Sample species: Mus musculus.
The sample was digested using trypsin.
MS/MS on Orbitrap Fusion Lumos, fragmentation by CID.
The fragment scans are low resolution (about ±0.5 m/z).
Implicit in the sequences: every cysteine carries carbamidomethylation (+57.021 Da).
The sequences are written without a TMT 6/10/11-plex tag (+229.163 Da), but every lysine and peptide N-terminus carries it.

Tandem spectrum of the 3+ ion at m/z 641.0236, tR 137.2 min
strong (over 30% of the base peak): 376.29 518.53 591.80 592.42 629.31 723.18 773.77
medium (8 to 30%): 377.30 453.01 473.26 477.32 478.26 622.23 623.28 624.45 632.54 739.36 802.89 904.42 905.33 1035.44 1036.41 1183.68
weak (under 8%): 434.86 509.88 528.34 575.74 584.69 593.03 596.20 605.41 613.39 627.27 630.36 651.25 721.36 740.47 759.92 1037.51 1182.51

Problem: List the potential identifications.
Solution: LFDDLAMFVYTK
Probability correct: 99%
Also possible: none

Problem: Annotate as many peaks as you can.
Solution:
376.29  y1
377.30  y1 M+1
453.01  b6²⁺
473.26  b2-NH3
477.32  y2
478.26  y2 M+1
518.53  b7²⁺
591.80  b8²⁺
605.41  b3
622.23  y3-H2O
623.28  y3-NH3
624.45  y3-NH3 M+1
632.54  b9-H2O²⁺
721.36  y4-H2O
723.18  b10²⁺
739.36  y4
773.77  b11²⁺
904.42  b6
1035.44  b7
1036.41  b7 M+1
1182.51  b8

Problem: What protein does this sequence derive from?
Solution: Peroxisomal membrane protein 11C (Pex11g, Q6P6M5), residues 65 to 76.

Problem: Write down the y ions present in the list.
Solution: y1, y2 and y4.

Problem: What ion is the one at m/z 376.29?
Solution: The annotation at m/z 376.29 is y1, which stands for the last residue (K), charge 1+.

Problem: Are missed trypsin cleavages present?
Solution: Count: 0.